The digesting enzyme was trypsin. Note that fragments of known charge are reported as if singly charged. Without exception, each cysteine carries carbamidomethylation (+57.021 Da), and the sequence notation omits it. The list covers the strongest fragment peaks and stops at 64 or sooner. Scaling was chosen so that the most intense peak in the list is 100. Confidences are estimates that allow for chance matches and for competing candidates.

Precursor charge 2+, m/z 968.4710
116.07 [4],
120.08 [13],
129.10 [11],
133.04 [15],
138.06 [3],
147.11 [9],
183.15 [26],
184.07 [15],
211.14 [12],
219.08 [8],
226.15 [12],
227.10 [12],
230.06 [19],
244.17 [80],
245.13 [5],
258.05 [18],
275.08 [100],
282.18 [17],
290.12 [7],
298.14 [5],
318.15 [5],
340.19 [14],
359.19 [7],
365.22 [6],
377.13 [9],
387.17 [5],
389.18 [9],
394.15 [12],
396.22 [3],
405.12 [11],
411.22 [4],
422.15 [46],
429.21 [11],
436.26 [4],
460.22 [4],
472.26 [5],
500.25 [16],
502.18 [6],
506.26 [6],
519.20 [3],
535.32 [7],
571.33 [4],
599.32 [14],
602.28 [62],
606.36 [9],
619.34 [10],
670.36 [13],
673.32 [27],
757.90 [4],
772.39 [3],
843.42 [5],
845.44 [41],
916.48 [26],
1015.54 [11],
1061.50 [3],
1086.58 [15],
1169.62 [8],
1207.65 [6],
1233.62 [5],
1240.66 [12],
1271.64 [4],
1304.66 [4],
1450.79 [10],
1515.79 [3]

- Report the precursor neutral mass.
  Take the m/z, subtract 1.00728, multiply what remains by 2, and you get 1934.927 Da.

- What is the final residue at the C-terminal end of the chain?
  Lysine (K)

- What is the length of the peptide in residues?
  Its length is 17 residues.

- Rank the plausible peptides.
  CNFPIAM[Oxidation]AVAPELFDPK
Certainty: 99%
Other contenders: none

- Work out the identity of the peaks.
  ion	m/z
b2+	275.08
y2+	244.17
internal PELFD	602.28
b3+	422.15
y7+	845.44
internal PI-CO	183.15
y8+	916.48
b2-NH3+	258.05
internal PIA	282.18
internal PIAM[Oxidation]A	500.25
a1+	133.04
y10+	1086.58
internal PIAM[Oxidation]AV	599.32
internal PEL	340.19
immonium F	120.08
internal PE	227.10
y12-CH4SO+	1240.66
internal PI	211.14
a3+	394.15
y2-H2O+	226.15
y1-H2O+	129.10
y9+	1015.54
b3-NH3+	405.12
y14-CH4SO+	1450.79
y5+	619.34
internal AM[Oxidation]AV	389.18
y1+	147.11
y11-CH4SO+	1169.62
internal AM[Oxidation]	219.08
y3+	359.19
internal AM[Oxidation]A	290.12
y4+	506.26
b4-NH3+	502.18
internal FP	245.13
internal M[Oxidation]AV	318.15
internal APE	298.14
y11+	1233.62
y12+	1304.66
internal APEL	411.22
y14++	757.90
b4+	519.20

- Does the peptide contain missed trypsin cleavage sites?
  Zero.